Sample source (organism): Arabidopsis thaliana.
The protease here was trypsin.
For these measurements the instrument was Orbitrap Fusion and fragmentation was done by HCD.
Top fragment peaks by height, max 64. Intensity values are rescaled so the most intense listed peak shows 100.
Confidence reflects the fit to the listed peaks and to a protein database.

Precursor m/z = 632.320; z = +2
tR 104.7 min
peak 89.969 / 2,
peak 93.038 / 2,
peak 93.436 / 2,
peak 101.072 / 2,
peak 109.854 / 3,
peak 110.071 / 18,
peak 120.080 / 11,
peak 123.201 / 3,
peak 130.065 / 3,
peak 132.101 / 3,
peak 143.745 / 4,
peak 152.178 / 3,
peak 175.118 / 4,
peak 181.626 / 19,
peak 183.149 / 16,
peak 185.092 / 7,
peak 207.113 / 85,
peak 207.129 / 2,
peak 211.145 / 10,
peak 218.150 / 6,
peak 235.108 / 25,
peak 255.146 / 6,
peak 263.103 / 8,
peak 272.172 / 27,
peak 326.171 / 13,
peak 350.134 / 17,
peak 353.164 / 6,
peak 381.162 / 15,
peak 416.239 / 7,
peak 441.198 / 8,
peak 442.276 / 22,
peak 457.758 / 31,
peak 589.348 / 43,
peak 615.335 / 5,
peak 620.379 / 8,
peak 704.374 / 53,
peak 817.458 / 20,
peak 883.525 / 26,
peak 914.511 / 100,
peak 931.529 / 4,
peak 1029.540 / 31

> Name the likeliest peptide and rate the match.
1) SFDPLDFGIPR: secure, 99%

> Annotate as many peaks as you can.
120.08 imm F
175.12 y1
183.15 int(PL-28)
207.11 a2
211.15 int(PL)
235.11 b2
255.15 y2-17
263.10 int(FD)
272.17 y2
326.17 int(DPL)
350.13 b3
441.20 int(DPLD)
442.28 y4
457.76 y8^2
589.35 y5
704.37 y6
817.46 y7
914.51 y8
1029.54 y9

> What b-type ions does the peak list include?
b2 and b3.

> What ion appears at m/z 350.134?
m/z 350.134 is identified as b3, representing the first 3 residues (SFD), charge 1+.

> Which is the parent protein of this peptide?
Anthranilate phosphoribosyltransferase, chloroplastic (PAT1, Q02166), residues 350 to 360 (other genes whose proteins hold it: 2).